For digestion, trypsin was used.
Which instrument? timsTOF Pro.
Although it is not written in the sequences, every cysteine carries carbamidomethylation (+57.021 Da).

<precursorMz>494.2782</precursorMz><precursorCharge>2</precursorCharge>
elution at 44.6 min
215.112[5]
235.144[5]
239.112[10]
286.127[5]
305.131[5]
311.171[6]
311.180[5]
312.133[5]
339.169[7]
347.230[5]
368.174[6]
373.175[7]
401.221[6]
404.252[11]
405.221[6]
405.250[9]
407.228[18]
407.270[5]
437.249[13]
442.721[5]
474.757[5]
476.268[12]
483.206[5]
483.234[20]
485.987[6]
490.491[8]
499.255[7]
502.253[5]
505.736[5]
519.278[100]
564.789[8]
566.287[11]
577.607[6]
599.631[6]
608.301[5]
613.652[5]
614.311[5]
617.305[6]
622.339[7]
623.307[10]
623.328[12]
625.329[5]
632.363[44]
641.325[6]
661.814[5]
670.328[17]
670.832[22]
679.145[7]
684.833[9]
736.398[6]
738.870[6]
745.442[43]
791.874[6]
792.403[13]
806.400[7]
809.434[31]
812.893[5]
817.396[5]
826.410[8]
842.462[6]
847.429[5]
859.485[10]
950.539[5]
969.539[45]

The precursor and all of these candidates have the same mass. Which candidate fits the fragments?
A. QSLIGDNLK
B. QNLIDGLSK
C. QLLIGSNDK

Answer: B

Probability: 0.99
What each peak is:
m/z 519.28: y5
m/z 632.36: y6
m/z 745.44: y7
m/z 566.29: b5-H2O
m/z 404.25: y4
m/z 859.49: y8
m/z 373.18: DGLS internal
m/z 339.17: b3-NH3
m/z 842.46: y8-NH3
m/z 641.33: b6
m/z 736.40: b7-H2O
m/z 502.25: y5-NH3
m/z 215.11: a2
m/z 347.23: y3